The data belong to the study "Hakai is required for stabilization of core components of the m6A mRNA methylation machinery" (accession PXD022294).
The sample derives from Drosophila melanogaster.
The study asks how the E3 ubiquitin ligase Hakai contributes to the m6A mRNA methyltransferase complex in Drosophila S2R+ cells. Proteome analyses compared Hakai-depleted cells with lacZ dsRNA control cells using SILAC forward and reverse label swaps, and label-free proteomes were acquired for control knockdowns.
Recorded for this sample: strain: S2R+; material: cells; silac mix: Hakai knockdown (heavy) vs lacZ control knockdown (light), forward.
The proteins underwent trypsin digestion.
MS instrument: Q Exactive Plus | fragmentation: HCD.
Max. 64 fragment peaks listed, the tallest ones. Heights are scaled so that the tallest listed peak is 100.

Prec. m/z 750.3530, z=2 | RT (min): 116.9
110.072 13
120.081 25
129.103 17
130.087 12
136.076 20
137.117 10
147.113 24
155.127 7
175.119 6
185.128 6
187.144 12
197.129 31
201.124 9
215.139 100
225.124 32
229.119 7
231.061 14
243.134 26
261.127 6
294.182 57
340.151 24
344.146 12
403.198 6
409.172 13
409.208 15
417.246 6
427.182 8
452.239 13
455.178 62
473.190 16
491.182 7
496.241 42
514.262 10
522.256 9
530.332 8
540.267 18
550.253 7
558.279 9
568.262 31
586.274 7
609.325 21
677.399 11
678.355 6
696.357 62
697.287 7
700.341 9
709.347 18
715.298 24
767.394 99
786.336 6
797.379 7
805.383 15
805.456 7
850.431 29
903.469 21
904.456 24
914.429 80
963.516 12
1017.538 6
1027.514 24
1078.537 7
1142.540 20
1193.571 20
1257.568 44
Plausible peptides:
1. ELDDLM[+15.9949]ASLSDFK, probability 99%
Modified residues: oxidation on M6
Precursor mass error: +3.5 ppm
Explained intensity: 76%
Cleavages seen: 11 of 12
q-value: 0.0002
Observed mass: 1498.691 Da
Explained peaks:
| m/z | ion |
|---|---|
| 120.081 | Imm-F |
| 129.103 | y1-H2O+ |
| 130.087 | y1-NH3+ |
| 147.113 | y1+ |
| 201.124 | internal-SL |
| 215.139 | a2+ |
| 225.124 | b2-H2O+ |
| 229.119 | internal-LD |
| 231.061 | internal-DD |
| 243.134 | b2+ |
| 261.127 | internal-LM[+15.9949] |
| 294.182 | y2+ |
| 340.151 | b3-H2O+ |
| 344.146 | internal-LDD |
| 409.208 | y3+ |
| 455.178 | b4-H2O+ |
| 473.190 | b4+ |
| 491.182 | internal-DDLM[+15.9949] |
| 496.241 | y4+ |
| 514.262 | y9++ |
| 558.279 | a5+ |
| 568.262 | b5-H2O+ |
| 586.274 | b5+ |
| 609.325 | y5+ |
| 696.357 | y6+ |
| 715.298 | b6-H2O+ |
| 767.394 | y7+ |
| 786.336 | b7-H2O+ |
| 850.431 | y8-CH4SO+ |
| 914.429 | y8+ |
| 963.516 | y9-CH4SO+ |
| 1027.514 | y9+ |
| 1078.537 | y10-CH4SO+ |
| 1142.540 | y10+ |
| 1193.571 | y11-CH4SO+ |
| 1257.568 | y11+ |